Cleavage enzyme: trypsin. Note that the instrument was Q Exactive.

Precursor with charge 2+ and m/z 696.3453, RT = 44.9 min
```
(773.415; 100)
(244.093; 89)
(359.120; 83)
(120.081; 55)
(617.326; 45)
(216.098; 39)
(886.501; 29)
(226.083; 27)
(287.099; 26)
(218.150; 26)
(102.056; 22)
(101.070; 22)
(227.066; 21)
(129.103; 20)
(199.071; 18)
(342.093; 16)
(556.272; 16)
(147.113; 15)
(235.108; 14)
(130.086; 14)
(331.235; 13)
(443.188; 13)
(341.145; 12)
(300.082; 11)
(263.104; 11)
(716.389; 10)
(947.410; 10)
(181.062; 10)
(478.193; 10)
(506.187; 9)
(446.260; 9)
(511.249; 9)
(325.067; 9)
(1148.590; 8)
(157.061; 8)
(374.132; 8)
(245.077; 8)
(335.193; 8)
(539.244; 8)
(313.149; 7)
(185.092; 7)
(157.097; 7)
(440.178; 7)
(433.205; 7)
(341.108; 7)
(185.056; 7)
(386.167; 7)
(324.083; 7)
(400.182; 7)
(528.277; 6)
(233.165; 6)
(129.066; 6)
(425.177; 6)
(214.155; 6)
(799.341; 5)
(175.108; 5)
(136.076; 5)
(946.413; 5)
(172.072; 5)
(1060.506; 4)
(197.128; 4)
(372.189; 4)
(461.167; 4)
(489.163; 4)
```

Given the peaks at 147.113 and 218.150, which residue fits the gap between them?
Between the peaks lies a gap of 71.037, matching alanine (A), for which the residue mass is 71.037.

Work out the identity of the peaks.
y1 at 147.113 | y2 at 218.150 | y3 at 331.235 | y4 at 446.260 | y6 at 617.326 | y7 at 716.389 | y8 at 773.415 | y9 at 886.501 | y11 at 1148.590 | b2 at 244.093 | b3 at 359.120 | b4 at 506.187 | y1-H2O at 129.103 | y1-NH3 at 130.086 | b2-H2O at 226.083 | b2-NH3 at 227.066 | b3-H2O at 341.108 | b3-NH3 at 342.093 | b4-NH3 at 489.163 | a2 at 216.098 | a4 at 478.193 | GV internal at 157.097 | GN internal at 172.072 | DF-CO internal at 235.108 | ED internal at 245.077 | DF internal at 263.104 | GND internal at 287.099 | VGND internal at 386.167 | GNDI internal at 400.182 | DFIG internal at 433.205 | immonium E at 102.056 | immonium F at 120.081

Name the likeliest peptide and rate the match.
1) NEDFIGVGNDIAK | 99%

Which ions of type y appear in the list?
y1, y2, y3, y4, y6, y7, y8, y9 and y11.

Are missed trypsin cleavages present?
None.

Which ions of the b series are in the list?
b2, b3 and b4.

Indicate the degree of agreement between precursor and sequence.
Theory gives m/z 696.3437; the error is then +2.3 ppm.